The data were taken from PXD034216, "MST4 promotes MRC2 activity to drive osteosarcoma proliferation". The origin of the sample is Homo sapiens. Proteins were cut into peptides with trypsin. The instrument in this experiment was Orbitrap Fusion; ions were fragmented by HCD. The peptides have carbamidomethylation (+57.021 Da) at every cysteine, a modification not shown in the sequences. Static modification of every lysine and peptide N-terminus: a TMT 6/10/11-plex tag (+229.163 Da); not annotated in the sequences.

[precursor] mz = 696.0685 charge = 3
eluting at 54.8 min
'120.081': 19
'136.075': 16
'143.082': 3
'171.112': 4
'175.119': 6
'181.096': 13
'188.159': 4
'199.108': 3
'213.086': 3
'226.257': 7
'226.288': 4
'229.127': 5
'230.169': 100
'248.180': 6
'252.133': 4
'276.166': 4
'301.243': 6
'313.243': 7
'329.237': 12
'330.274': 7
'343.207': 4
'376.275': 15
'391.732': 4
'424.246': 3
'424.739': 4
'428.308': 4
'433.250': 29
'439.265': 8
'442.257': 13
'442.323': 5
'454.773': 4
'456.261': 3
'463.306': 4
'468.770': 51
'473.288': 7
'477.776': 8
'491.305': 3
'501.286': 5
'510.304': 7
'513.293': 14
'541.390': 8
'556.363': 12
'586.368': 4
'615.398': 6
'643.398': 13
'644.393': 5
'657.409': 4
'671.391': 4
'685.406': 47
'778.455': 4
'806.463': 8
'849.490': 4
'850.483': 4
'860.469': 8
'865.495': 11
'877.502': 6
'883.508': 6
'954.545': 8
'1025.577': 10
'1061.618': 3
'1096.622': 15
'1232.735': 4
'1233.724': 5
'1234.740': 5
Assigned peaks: 376.275 = y1 +K, 473.288 = y2 +D(-h2o), 586.368 = y3 +L, 643.398 = y4 +G, 806.463 = y5 +Y, 877.502 = y6 +A, 1061.618 = y8 +AL, 329.237 = b1 +V, 442.323 = b2 +I, 556.363 = b3 +N, 685.406 = b4 +E, 883.508 = b6 +PT, 954.545 = b7 +A, 1025.577 = b8 +A, 1096.622 = b9 +A, 456.261 = y2-NH3, 860.469 = y6-NH3, 865.495 = b6-H2O, 301.243 = a1, 657.409 = a4, 136.075 = imm Y, 230.169 = cleaved tag
ID: VINEPTAAALAYGLD(-h2o)K
Match probability: 90%
Also possible: none
Mods: dehydration on D15
Elemental formula: C90[13C]8H158N20[15N]2O27
Calculated monoisotopic mass: 2085.1876 Da
Precursor mass error: -1.9 ppm
Explained intensity: 51%
Bonds covered: 14 of 15
Observed mass: 2085.184 Da
Stretches of unproven order: P5-T6